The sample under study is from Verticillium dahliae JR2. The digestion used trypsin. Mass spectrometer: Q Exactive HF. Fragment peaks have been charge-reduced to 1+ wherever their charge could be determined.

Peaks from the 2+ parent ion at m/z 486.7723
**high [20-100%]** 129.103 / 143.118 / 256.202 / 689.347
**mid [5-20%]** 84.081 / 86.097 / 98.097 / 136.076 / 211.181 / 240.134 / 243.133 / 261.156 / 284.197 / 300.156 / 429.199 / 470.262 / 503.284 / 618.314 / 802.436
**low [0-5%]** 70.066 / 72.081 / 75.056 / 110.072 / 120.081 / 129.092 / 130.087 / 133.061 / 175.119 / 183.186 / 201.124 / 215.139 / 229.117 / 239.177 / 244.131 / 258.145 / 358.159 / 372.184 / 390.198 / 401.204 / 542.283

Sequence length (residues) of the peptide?
Its length is 8 residues.

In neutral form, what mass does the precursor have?
971.530 Da, the result of (m/z minus 1.00728) times 2.

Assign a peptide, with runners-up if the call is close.
  (cam)-ILADLEKN - 90%

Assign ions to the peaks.
a1 at 143.118, a2 at 256.202, y6 at 689.347, y2 at 261.156, immonium L/I at 86.097, EK-H2O internal at 240.134, LAD internal at 300.156, immonium K-NH3 at 84.081, y7 at 802.436, b2 at 284.197, ADLE internal at 429.199, b4 at 470.262, y5 at 618.314, y4 at 503.284, LE internal at 243.133, y3 at 390.198, y1 at 133.061, EK internal at 258.145, DLE internal at 358.159, DL-CO internal at 201.124, y3-H2O at 372.184, LE-CO internal at 215.139, y2-NH3 at 244.131, DL internal at 229.117

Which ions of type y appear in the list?
y1, y2, y3, y4, y5, y6 and y7.

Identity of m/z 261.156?
Ion y2 is the peak at m/z 261.156: the last 2 residues (KN), charge 1+.